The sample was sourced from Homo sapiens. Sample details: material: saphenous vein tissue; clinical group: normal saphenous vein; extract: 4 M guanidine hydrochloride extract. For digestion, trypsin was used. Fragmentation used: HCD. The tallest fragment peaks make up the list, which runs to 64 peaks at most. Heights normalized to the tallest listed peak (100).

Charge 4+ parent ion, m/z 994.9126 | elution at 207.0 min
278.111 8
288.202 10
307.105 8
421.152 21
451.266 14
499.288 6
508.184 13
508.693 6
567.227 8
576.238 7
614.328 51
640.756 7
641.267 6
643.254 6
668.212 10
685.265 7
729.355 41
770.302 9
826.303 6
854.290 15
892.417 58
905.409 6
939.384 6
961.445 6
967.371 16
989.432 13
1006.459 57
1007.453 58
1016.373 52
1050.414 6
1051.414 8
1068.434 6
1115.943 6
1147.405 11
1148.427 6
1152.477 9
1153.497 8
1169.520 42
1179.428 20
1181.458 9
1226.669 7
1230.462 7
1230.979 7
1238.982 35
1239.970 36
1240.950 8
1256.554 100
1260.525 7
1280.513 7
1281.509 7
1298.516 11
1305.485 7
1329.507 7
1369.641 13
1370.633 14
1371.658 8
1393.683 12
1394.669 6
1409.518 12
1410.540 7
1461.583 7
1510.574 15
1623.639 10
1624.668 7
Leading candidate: C[Carbamidomethyl]PYSC[Carbamidomethyl]WLTTEYPGHYGEEMDMISYNYDYYIR, 99%
Error: +0.3 ppm
Backbone bonds with an ion: 21 of 30
Source protein: Dermatopontin (DPT, Q07507)
Organism: Homo sapiens
Precursor neutral mass: 3975.621 Da
Order not fixed by the main ion series: C1-Y3, T9-E10, P12-E17, I30-R31
Ions assigned:
| m/z | ion |
|---|---|
| 1256.554 | y9 |
| 892.417 | y6 |
| 1006.459 | y7 |
| 614.328 | y4 |
| 1169.520 | y8 |
| 729.355 | y5 |
| 1238.982 | b20++ |
| 421.152 | b3 |
| 967.371 | b7 |
| 854.290 | b6 |
| 451.266 | y3 |
| 1370.633 | y10 13C |
| 1369.641 | y10 |
| 508.184 | b4 |
| 989.432 | y7-NH3 |
| 1298.516 | b10 |
| 288.202 | y2 |
| 668.212 | b5 |
| 1181.458 | b19++ |
| 1051.414 | b17++ |
| 278.111 | internal YN |
| 1281.509 | b10-H2O 13C |
| 1280.513 | b10-H2O |
| 1461.583 | b11 |
| 1068.434 | b8 |
| 1050.414 | b8-H2O |
| 641.267 | internal PGHYGE |
| 1115.943 | b18++ |
| 939.384 | a7 |
| 826.303 | a6 |